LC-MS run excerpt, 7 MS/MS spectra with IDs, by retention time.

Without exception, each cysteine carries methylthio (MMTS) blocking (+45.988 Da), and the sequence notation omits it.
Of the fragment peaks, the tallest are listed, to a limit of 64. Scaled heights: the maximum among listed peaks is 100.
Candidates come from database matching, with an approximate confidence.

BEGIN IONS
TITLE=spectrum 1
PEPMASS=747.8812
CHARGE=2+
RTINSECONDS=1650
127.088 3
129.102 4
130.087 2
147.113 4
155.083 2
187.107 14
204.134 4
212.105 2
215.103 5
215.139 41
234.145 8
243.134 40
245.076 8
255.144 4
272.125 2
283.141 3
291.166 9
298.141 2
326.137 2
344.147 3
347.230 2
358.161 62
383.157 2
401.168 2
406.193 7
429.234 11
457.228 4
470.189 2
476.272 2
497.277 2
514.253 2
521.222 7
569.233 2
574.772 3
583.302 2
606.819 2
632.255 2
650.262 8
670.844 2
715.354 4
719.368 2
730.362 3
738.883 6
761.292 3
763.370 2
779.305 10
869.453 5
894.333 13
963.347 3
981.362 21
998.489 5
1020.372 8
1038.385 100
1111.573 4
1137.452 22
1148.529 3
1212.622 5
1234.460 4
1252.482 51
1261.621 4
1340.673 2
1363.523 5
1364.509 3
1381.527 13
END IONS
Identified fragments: y1 = 147.113, y2 = 234.145, y3 = 347.230, y4 = 476.272, y7 = 869.453, y8 = 998.489, y9 = 1111.573, y10 = 1212.622, y10++ = 606.819, y12 = 1340.673, y12++ = 670.844, y13++ = 719.368, b2 = 155.083, b3 = 212.105, b4 = 283.141, b6 = 497.277, b8 = 763.370, b11 = 1148.529, b11++ = 574.772, b12 = 1261.621, y1-H2O = 129.102, y1-NH3 = 130.087, y6-NH3 = 715.354, a2 = 127.088, a4 = 255.144, precursor-H2O++ = 738.883
Best candidate: GPGATLEHQQEISK (fairly high, 90%)
Modifications: none; Calculated monoisotopic mass: 1493.7474 Da; Mass error: +0.3 ppm; Cleavages seen: 12 of 13; Species: Rattus norvegicus; Precursor neutral mass: 1493.748 Da; Order not fixed by the main ion series: none
Likely co-fragmented peptide: IEDVGSDEEDDSGK (2+, m/z 747.81): y2 = 204.134, b2 = 243.134, y3 = 291.166, b3 = 358.161, y4 = 406.193, b4 = 457.228, b5 = 514.253, y5 = 521.222, y6 = 650.262, y7 = 779.305, y8 = 894.333, y9 = 981.362, y10 = 1038.385, y11 = 1137.452, y12 = 1252.482, y13 = 1381.527

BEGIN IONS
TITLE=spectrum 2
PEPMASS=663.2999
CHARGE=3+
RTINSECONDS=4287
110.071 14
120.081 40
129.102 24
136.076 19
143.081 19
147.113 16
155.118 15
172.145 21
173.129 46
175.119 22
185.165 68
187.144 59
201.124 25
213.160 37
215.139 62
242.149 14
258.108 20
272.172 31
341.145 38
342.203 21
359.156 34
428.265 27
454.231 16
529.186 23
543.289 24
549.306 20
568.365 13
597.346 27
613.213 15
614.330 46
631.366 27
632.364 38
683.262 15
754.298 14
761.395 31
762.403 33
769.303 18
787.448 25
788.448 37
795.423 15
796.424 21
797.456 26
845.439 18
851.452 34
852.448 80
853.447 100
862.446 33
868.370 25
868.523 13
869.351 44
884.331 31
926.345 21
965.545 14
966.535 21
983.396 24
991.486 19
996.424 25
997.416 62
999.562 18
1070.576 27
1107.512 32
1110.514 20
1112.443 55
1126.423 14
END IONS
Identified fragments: y1 = 175.119, y2 = 272.172, y4 = 428.265, y5 = 543.289, y6 = 614.330, y7 = 761.395, y8 = 862.446, y9 = 991.486, y17++ = 869.351, b4 = 529.186, b6 = 683.262, b7 = 754.298, b9 = 926.345, b11 = 1126.423, internal-GAE = 258.108, internal-PGAD = 341.145, internal-GAET = 359.156, imm. H = 110.071, imm. F = 120.081
Best candidate: HLCEPGADGAETFADGVPR (fairly high, 90%)
Modifications: only the fixed ones; Calculated monoisotopic mass: 1986.8564 Da; Mass error: +10.8 ppm; Cleavages seen: 13 of 18; Precursor neutral mass: 1986.878 Da; Order not fixed by the main ion series: H1-L2, C3-E4, P5-G6, D8-G9, G16-V17

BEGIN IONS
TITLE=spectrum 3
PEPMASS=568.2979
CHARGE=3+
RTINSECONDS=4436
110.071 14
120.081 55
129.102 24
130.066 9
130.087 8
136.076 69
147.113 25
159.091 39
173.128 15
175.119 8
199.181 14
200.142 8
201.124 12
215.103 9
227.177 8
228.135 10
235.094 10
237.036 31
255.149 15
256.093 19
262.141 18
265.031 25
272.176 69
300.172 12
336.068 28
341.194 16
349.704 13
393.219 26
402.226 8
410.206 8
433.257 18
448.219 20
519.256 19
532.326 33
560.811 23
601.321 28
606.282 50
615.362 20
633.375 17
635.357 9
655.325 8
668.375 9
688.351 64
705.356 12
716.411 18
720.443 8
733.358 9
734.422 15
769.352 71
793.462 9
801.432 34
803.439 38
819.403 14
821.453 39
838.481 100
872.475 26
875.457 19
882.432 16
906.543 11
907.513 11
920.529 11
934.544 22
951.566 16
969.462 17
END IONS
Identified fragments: y1 = 147.113, y2 = 262.141, y3 = 448.219, y4 = 519.256, y5 = 606.282, y6 = 769.352, y7 = 882.432, y8 = 969.462, b3 = 433.257, b4 = 532.326, b5 = 633.375, b6 = 734.422, b7 = 821.453, b8 = 934.544, y1-H2O = 129.102, y1-NH3 = 130.087, b5-H2O = 615.362, b6-H2O = 716.411, b7-H2O = 803.439, b7-H2O++ = 402.226, a7 = 793.462, a8 = 906.543, imm. Y = 136.076, imm. W = 159.091
Best candidate: RLYVTTSLYSAWDK (high, 99%)
Modifications: none; Calculated monoisotopic mass: 1701.8726 Da; Mass error: -0.4 ppm; Cleavages seen: 11 of 13; Species: Rattus norvegicus; Precursor neutral mass: 1701.872 Da; Order not fixed by the main ion series: R1-Y3
Likely co-fragmented peptide: DCALSPDELK (2+, m/z 568.75): b2 = 265.031, b3 = 336.068, y5 = 601.321, y6 = 688.351, y7 = 801.432, y8 = 872.475

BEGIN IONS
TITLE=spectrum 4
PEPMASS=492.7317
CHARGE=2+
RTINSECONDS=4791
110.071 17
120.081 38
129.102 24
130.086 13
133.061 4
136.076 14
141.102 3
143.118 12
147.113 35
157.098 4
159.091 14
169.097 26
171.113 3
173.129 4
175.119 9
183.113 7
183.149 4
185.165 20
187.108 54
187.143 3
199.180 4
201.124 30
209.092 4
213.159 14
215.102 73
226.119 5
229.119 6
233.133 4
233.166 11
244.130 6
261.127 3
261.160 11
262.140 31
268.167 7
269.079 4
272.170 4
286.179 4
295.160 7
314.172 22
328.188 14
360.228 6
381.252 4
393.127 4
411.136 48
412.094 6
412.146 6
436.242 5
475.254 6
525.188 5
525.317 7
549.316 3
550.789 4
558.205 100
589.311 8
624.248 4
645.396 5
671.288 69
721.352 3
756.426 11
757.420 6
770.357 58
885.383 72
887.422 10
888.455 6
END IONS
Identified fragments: y1 = 147.113, y2 = 262.140, y3 = 411.136, y4 = 558.205, y5 = 671.288, y6 = 770.357, y7 = 885.383, b2 = 215.102, b3 = 314.172, y1-H2O = 129.102, y1-NH3 = 130.086, y2-H2O = 244.130, y3-H2O = 393.127, a2 = 187.108, a3 = 286.179, internal-VI-CO = 185.165, internal-VI = 213.159, internal-IF-CO = 233.166, internal-IF = 261.160, internal-DVI = 328.188, internal-VIF = 360.228, internal-DVIF = 475.254, imm. F = 120.081
Best candidate: VDVIFCDK (high, 99%)
Modifications: only the fixed ones; Calculated monoisotopic mass: 983.4456 Da; Mass error: +3.3 ppm; Cleavages seen: 7 of 7; Species: Rattus norvegicus; Precursor neutral mass: 983.449 Da; Order not fixed by the main ion series: none

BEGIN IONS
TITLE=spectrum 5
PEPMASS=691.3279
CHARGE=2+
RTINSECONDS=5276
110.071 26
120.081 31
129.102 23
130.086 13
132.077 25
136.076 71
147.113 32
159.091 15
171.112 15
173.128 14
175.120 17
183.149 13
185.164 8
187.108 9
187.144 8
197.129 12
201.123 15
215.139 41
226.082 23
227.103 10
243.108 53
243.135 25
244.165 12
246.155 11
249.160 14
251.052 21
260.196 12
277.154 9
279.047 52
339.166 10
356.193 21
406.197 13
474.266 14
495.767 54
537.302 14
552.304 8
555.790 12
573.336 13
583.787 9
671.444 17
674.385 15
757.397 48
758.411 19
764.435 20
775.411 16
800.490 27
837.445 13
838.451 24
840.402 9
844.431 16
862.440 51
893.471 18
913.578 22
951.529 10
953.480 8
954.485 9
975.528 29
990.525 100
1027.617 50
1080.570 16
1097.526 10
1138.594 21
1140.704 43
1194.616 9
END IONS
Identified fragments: y1 = 147.113, y2 = 260.196, y5 = 537.302, y7 = 764.435, y8 = 893.471, y9 = 990.525, y9++ = 495.767, y10++ = 552.304, b2 = 279.047, y1-H2O = 129.102, y1-NH3 = 130.086, a2 = 251.052, imm. Y = 136.076
Best candidate: ECLPENLGGYIK (high, 99%)
Modifications: only the fixed ones; Calculated monoisotopic mass: 1380.6418 Da; Mass error: -0.4 ppm; Cleavages seen: 7 of 11; Species: Rattus norvegicus; Precursor neutral mass: 1380.641 Da; Order not fixed by the main ion series: E1-C2, N6-L7, G8-Y10

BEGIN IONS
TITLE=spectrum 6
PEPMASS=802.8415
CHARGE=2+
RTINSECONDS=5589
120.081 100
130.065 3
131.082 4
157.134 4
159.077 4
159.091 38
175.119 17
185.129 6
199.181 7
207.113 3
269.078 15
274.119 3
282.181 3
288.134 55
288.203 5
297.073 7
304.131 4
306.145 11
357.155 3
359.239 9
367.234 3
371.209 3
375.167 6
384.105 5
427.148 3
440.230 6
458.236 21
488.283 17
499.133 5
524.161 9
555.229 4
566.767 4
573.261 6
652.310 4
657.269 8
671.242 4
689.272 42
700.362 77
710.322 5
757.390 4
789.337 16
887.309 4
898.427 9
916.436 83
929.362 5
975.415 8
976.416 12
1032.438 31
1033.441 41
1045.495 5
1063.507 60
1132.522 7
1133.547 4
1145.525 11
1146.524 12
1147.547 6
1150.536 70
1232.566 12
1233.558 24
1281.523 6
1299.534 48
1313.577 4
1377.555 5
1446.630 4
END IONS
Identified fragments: y1 = 175.119, y2 = 288.203, y3 = 359.239, y4 = 488.283, y6 = 700.362, y8 = 916.436, y9 = 1063.507, y10 = 1150.536, y11 = 1299.534, b2 = 159.077, b3 = 306.145, y8-H2O = 898.427, y9-H2O = 1045.495, y10-H2O = 1132.522, y10-H2O++ = 566.767, y11-H2O = 1281.523, b3-H2O = 288.134, b5-H2O = 524.161, b8-H2O = 887.309, a2 = 131.082, internal-FC-CO = 269.078, internal-FC = 297.073, internal-FCS = 384.105, internal-CSFD = 499.133, imm. F = 120.081
Best candidate: GTFCSFDTPDEAIR (high, 99%)
Modifications: only the fixed ones; Calculated monoisotopic mass: 1603.6647 Da; Mass error: +2.3 ppm; Cleavages seen: 10 of 13; Species: Rattus norvegicus; Precursor neutral mass: 1603.668 Da; Order not fixed by the main ion series: G1-T2, D7-T8, P9-D10
Likely co-fragmented peptide: LAWSLGWSEDGPER (2+, m/z 801.88): b2 = 185.129, b3 = 371.209, b4 = 458.236, y5 = 573.261, y7 = 789.337, y8 = 975.415, y9 = 1032.438, b10 = 1145.525

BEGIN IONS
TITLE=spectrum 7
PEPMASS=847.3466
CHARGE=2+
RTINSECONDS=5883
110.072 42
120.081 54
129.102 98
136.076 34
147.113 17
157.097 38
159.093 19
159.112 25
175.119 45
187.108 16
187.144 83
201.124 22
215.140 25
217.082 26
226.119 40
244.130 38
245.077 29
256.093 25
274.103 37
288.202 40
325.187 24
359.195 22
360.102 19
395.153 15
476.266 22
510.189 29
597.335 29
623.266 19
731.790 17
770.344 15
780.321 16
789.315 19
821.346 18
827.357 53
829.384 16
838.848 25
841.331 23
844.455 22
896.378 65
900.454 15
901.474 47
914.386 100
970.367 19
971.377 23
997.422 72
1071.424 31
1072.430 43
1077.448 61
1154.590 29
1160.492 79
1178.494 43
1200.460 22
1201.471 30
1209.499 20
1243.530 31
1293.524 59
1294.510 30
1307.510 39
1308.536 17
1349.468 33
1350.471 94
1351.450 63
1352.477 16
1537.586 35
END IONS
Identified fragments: y1 = 175.119, y3 = 510.189, y7 = 896.378, y8 = 997.422, y9 = 1160.492, y10 = 1307.510, b3 = 274.103, y6-H2O = 821.346, y10-CH4SO = 1243.530, b3-H2O = 256.093, b7-H2O = 780.321, precursor-NH3++ = 838.848, imm. Y = 136.076, imm. W = 159.093
Best candidate: GTDIM[Oxidation]YTGTLDCWR (fairly high, 90%)
Modifications: oxidation on M5; Calculated monoisotopic mass: 1692.6946 Da; Mass error: -9.4 ppm; Cleavages seen: 7 of 13; Precursor neutral mass: 1692.679 Da; Order not fixed by the main ion series: G1-D3, G8-D11, C12-W13

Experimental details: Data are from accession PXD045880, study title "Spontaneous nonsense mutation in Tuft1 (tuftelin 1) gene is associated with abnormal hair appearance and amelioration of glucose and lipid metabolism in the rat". The sample derives from Rattus norvegicus. Sample conditions: strain: BXH6 recombinant inbred; material: liver; genotype: wild type. enzyme=trypsin. Spectra from Orbitrap Exploris 480, fragmentation method HCD.